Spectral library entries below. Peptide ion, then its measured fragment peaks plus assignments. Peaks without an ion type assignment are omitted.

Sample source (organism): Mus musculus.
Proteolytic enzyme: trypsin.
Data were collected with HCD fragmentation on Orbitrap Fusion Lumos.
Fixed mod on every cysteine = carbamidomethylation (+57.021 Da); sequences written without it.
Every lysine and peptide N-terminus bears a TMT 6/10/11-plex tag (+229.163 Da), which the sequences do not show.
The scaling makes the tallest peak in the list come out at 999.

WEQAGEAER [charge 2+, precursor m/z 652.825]
158.0925	60	y1-NH3
175.1189	394	y1
230.1701	999	whole tag
258.1081	81	internal AGE
287.1349	53	y2-NH3
358.1721	79	y3-NH3
375.1984	233	y3
388.2544	111	a1
416.2493	177	b1
517.2964	66	a2
545.2919	221	b2
561.2618	66	y5
632.2991	108	y6
645.3548	55	a3
673.3498	263	b3
743.3323	58	y7-NH3
744.3866	173	b4
760.3581	186	y7
801.4085	232	b5
889.4002	254	y8
902.4563	163	a6
930.4512	419	b6
1001.4878	121	b7
Match probability: 0.99

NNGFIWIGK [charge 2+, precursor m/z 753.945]
120.0807	64	F immonium
159.0916	85	W immonium
230.1700	999	whole tag
316.2175	55	a1
344.2131	179	b1
376.2751	417	y1
430.2608	78	a2
433.2967	414	y2
458.2559	92	b2
515.2772	254	b3
546.3800	245	y3
634.3508	339	a4
645.3198	77	b4-NH3
662.3452	588	b4
732.4590	343	y4
745.4325	94	prec-NH3++
747.4331	166	a5
758.4037	77	b5-NH3
775.4285	443	b5
845.5422	132	y5
933.5126	116	a6
961.5093	268	b6
1049.6332	56	y7
1074.5925	119	b7
Match probability: 0.99